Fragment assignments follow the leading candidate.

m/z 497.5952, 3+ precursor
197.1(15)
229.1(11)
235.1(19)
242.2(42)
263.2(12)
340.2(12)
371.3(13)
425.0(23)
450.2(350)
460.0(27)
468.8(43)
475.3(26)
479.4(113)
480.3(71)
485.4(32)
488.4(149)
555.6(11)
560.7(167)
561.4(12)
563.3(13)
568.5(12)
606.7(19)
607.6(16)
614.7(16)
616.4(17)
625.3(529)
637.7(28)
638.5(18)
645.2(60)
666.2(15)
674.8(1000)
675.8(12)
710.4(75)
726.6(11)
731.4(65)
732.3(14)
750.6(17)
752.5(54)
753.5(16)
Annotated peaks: [(468.8, "y7++"), (560.7, "y9++"), (625.3, "y10++"), (674.8, "y11++"), (450.2, "y11+++"), (710.4, "y12++"), (242.2, "b3"), (475.3, "y4-H2O")]
Match: AAVELAQEWR(+10)GDK(+8)
Est. probability: 0.99
Precursor mass error: -0.4 ppm
Matched intensity: 71%
Bond coverage: 5 of 12
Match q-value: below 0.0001
Source protein: ATP-dependent protease subunit HslV (hslV, A6QGF3)
Residues: 83-95
Taxon: Staphylococcus aureus
Order taken from the database: L5-A6, Q7-K13

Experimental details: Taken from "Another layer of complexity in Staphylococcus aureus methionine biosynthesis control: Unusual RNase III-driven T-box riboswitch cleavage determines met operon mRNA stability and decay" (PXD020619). Derived from Staphylococcus aureus subsp. aureus str. Newman. The sample: strain: Newman; material: cells; medium: chemically defined medium without methionine; treatment: methionine addition after methionine deprivation; dose: 10 mM methionine. Enzyme: trypsin. Low-resolution MS/MS; allow 0.5 m/z on fragment masses.